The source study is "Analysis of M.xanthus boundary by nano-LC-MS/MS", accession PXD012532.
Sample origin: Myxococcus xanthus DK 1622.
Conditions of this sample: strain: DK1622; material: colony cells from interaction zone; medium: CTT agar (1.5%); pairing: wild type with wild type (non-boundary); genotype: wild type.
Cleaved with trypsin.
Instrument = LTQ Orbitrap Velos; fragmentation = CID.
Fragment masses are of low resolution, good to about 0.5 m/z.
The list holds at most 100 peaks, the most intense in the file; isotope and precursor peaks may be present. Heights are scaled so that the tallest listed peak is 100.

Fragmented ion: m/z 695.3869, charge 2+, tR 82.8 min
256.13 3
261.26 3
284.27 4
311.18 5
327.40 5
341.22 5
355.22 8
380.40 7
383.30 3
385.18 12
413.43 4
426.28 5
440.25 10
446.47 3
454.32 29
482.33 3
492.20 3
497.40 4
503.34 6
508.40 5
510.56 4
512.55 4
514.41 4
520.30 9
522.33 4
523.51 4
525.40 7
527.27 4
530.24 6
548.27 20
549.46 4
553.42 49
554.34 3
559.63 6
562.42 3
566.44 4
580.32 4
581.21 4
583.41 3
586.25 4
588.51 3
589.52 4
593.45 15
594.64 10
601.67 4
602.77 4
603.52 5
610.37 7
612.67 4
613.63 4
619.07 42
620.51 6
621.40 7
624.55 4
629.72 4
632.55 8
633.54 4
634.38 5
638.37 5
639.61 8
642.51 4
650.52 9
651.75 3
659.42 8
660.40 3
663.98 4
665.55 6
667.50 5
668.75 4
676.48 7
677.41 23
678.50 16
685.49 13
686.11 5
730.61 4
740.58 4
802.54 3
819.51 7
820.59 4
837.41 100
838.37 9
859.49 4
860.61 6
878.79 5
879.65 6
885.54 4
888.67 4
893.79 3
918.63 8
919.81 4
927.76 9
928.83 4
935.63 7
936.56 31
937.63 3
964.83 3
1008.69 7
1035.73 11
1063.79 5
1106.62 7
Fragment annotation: 426.28 y5, 837.41 y9, 936.56 y10, 1106.62 y12, 284.27 b3, 355.22 b4, 454.32 b5, 553.42 b6, 650.52 b7, 632.55 b7-H2O, 525.40 a6, 1035.73 y11 or a11, 554.34 b6+i, 838.37 y9+i, 937.63 y10+i
Interpretation: AVIAVVPGWAVGGGH
Posterior probability: 99%
Mods: none | Calculated mass: 1388.7565 Da | Error: +2.0 ppm | Backbone bonds with an ion: 6 of 14 | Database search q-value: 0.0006 | Taxon: Myxococcus xanthus | Neutral mass: 1388.759 Da | Specificity: one end was not made by the enzyme | Order not shown by the fragments: A1-I3, G8-A10, V11-H15